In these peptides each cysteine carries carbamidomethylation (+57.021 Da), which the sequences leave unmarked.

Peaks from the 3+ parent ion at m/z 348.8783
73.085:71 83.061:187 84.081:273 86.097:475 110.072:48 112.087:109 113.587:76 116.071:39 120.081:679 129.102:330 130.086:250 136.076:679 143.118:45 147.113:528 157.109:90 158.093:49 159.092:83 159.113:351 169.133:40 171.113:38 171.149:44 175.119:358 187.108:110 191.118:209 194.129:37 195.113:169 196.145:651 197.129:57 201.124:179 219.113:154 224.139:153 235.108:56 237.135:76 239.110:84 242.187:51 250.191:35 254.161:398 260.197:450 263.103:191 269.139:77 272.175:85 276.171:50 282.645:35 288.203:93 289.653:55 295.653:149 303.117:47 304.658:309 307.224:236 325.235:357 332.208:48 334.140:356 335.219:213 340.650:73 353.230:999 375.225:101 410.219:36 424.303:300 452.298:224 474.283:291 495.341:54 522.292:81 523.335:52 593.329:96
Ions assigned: 147.113 -> y(1) +K, 260.197 -> y(2) +I, 375.225 -> y(3) +D, 522.292 -> y(4) +F, 593.329 -> y(5) +A, 254.161 -> b(2) +RP, 353.230 -> b(3) +V, 452.298 -> b(4) +V, 523.335 -> b(5) +A, 129.102 -> y(1)-H2O, 130.086 -> y(1)-NH3, 242.187 -> y(2)-H2O, 237.135 -> b(2)-NH3, 335.219 -> b(3)-H2O, 325.235 -> a(3), 424.303 -> a(4), 495.341 -> a(5), 143.118 -> int. VA-CO, 169.133 -> int. PV-CO, 171.113 -> int. VA, 191.118 -> int. AF-CO, 197.129 -> int. PV, 219.113 -> int. AF, 235.108 -> int. FD-CO, 263.103 -> int. FD, 334.140 -> int. AFD, 84.081 -> immonium K-NH3, 86.097 -> immonium L/I, 112.087 -> immonium R-NH3, 120.081 -> immonium F
Possible sequences:
1. RPVVAFDIK	near certain, 99%
PTMs: none
Elemental formula: C49H81N13O12
Theoretical neutral mass: 1043.6128 Da
Share of listed intensity explained: 59%
Bond coverage: 7 of 8
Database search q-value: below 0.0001
Neutral mass: 1043.613 Da

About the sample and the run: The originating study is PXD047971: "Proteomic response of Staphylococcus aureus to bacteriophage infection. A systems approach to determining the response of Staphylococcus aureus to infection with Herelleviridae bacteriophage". The sample was obtained from Staphylococcus aureus. The sample: strain: SA191REV (sequence type 239); material: cells; medium: LB. The proteins underwent trypsin digestion. Acquisition instrument: Q Exactive HF.